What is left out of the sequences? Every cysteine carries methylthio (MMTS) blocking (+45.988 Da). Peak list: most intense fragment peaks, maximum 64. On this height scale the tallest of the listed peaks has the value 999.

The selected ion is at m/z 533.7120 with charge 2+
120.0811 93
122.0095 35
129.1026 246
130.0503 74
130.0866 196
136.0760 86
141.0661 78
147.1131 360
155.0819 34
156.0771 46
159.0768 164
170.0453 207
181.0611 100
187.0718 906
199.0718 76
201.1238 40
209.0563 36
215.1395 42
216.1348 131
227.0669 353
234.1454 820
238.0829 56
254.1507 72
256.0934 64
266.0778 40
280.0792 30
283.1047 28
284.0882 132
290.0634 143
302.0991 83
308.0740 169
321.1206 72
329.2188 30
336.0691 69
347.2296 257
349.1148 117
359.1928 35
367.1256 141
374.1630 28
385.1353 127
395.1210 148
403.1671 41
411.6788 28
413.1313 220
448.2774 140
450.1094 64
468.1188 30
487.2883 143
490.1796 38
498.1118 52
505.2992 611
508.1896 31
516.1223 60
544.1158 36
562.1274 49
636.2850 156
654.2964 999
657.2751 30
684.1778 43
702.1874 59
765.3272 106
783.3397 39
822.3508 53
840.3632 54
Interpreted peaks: 147.1131 = y1, 234.1454 = y2, 347.2296 = y3, 448.2774 = y4, 505.2992 = y5, 654.2964 = y6, 783.3397 = y7, 840.3632 = y8, 227.0669 = b2, 284.0882 = b3, 413.1313 = b4, 562.1274 = b5, 129.1026 = y1-H2O, 130.0866 = y1-NH3, 216.1348 = y2-H2O, 329.2188 = y3-H2O, 487.2883 = y5-H2O, 636.2850 = y6-H2O, 765.3272 = y7-H2O, 822.3508 = y8-H2O, 411.6788 = y8-H2O²⁺, 209.0563 = b2-H2O, 266.0778 = b3-H2O, 395.1210 = b4-H2O, 544.1158 = b5-H2O, 702.1874 = b7-H2O, 199.0718 = a2, 256.0934 = a3, 385.1353 = a4, 141.0661 = int GT-H2O, 159.0768 = int GT, 187.0718 = int GE, 201.1238 = int LS, 215.1395 = int TL, 290.0634 = int CGT-H2O, 302.0991 = int DGE, 308.0740 = int CGT, 336.0691 = int GEC, 359.1928 = int GTLS
Candidate: (-17.03)-QDGECGTLSK, probability 0.99
Mods: cyclisation to pyroglutamate on the N-terminus
Calculated monoisotopic mass: 1065.4107 Da
Explained intensity: 82%
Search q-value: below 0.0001
Source protein: Filaggrin-2 (FLG2, Q5D862)
Location: 21-30
Organism: Homo sapiens
Neutral mass: 1065.409 Da

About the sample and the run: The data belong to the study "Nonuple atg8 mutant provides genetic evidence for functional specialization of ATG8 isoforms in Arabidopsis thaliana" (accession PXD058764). The origin of the sample is Arabidopsis thaliana. Proteolytic enzyme: trypsin. Measured on Orbitrap Exploris 480 (HCD).